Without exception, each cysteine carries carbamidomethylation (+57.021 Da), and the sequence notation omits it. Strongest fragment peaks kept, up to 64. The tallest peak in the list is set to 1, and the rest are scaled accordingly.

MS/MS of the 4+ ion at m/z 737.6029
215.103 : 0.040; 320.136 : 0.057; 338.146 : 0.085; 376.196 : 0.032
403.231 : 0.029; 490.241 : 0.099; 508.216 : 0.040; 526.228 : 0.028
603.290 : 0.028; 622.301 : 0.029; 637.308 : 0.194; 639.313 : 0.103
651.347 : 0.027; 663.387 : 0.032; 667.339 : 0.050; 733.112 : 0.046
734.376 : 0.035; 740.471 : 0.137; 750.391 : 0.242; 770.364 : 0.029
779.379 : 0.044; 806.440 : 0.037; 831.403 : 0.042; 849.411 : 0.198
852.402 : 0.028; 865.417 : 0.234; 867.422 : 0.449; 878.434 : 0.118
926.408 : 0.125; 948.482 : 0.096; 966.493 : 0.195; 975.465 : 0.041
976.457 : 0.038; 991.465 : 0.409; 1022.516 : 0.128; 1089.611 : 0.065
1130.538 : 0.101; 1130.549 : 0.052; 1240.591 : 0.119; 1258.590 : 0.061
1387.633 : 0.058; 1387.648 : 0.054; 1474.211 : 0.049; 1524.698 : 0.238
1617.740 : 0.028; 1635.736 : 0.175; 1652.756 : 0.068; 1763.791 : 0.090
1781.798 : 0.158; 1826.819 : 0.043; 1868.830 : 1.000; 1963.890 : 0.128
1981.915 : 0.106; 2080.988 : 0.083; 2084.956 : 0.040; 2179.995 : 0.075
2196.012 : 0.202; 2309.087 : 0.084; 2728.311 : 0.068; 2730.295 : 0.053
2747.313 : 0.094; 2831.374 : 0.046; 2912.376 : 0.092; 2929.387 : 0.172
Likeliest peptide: EAHSTLLDVLSEQHEQHQDLFNSNR [99%]
Modifications: none | Chemical formula: C124H191N39O45 | Calculated mass: 2946.3856 Da | Share of listed intensity explained: 81% | Observed mass: 2946.382 Da | Stretches of unproven order: E1-A2, S4-T5, H17-Q18, S23-R25
Fragment ions:
ion	m/z
internal DV	215.103
b3-H2O	320.136
b3	338.146
y3	376.196
y4	490.241
b5-H2O	508.216
b5	526.228
y5	637.308
b6	639.313
precursor-H2O^4+	733.112
b7-H2O	734.376
y6	750.391
y19^3+	770.364
b8-H2O	849.411
y7	865.417
b8	867.422
y15-NH3^2+	926.408
b9-H2O	948.482
b9	966.493
y8-H2O	975.465
y8-NH3	976.457
y16^2+	991.465
y9	1130.538
y10-H2O	1240.591
y10	1258.590
y11	1387.633
precursor^2+	1474.211
y12	1524.698
y13-NH3	1635.736
y13	1652.756
y14-H2O	1763.791
y14	1781.798
y15	1868.830
y16-H2O	1963.890
y16	1981.915
y17	2080.988
b19-H2O	2179.995
y18	2196.012
y19	2309.087
y23-NH3	2730.295
y23	2747.313

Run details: Source species: Enterobacter cloacae. Recorded for this sample: strain: ATCC 23355; material: cell lysate; extract: streptavidin enrichment of click-labelled proteins. Protein digestion was performed with trypsin. Data acquired on Q Exactive Plus. Charge deconvolution was applied to those fragments whose charge was readable.